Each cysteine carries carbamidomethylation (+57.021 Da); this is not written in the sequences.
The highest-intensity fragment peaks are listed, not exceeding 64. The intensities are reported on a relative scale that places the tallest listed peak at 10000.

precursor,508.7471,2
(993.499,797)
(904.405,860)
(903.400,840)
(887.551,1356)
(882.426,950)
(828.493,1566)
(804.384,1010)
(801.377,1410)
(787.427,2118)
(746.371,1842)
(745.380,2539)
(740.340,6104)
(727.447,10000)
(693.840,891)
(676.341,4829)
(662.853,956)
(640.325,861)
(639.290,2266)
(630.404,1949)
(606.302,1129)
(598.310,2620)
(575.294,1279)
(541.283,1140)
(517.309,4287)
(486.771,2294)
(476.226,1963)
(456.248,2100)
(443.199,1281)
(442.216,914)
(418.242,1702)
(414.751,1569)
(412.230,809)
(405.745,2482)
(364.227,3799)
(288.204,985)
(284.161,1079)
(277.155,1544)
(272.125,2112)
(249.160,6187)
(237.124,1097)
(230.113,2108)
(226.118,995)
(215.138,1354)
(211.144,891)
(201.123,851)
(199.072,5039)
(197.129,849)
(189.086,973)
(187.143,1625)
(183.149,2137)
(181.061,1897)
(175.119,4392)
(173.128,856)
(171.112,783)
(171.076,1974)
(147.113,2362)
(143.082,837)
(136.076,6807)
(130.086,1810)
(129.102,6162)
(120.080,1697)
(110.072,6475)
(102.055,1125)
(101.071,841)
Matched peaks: 175.119 (y1), 476.226 (y4), 639.290 (y5), 740.340 (y6), 903.400 (y7), 277.155 (b2), 412.230 (y4-CH4SO), 575.294 (y5-CH4SO), 676.341 (y6-CH4SO), 443.199 (y7-H2O++), 249.160 (a2), 136.076 (imm(Y)), 904.405 (y7 isotope)
Likeliest peptide: LYTYGM[Oxidation]PR [99%]
Precursor error: -0.1 ppm
Bonds covered: 5 of 7
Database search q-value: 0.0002
Species: Vibrio cholerae
Residues the ladder does not order: G5-P7

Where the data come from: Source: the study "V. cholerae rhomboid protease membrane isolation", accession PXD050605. The sample was prepared from Vibrio cholerae O1 biovar El Tor str. N16961. Sample details: strain: N16961; material: membrane fraction; fraction: gel band 10. The digestion used trypsin. MS instrument: Orbitrap Fusion Lumos.